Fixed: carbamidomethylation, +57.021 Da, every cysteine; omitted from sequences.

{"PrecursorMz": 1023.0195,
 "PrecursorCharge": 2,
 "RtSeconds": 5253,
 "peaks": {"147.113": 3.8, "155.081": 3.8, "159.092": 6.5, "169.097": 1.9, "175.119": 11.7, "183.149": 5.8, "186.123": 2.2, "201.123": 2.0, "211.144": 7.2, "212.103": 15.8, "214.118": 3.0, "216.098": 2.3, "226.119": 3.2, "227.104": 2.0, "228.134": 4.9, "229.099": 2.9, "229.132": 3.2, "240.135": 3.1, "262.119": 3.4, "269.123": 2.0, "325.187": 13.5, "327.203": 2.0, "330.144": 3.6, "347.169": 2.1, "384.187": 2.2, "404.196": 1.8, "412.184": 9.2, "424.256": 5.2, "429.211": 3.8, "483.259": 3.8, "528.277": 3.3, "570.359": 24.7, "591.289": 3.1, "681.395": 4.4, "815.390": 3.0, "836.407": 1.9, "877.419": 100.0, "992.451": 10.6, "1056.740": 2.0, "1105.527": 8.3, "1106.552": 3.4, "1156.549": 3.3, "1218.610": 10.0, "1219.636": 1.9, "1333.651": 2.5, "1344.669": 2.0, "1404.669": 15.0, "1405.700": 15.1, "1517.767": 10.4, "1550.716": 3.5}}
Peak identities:
175.119: y1
877.419: y8
992.451: y9
1105.527: y10
1218.610: y11
1333.651: y12
1404.669: y13
1517.767: y14
429.211: b5
528.277: b6
169.097: b2-H2O
226.119: b3-H2O
412.184: b5-NH3
186.123: int NV-CO
201.123: int SL
214.118: int NV
216.098: int SGA
327.203: int NVL
Possible peptides:
#1 VSGANVLADLLDPCTGSSLR, probability 0.90
Modifications: only the fixed ones | Theoretical neutral mass: 2044.0259 Da | Order not fixed by the main ion series: V1-N5, P13-L19

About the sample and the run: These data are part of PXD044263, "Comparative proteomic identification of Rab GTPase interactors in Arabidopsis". Derived from Arabidopsis thaliana. Recorded for this sample: strain: Col-0; material: roots; treatment: naphthyl acetic acid; dose: 5 µM; time: 3 days after treatment (17 days growth); medium: 0.3x Murashige and Skoog, 1% sucrose, liquid; extract: anti-GFP co-immunoprecipitation of crosslinked microsomes. Protease used: trypsin. Note that the instrument was Q Exactive.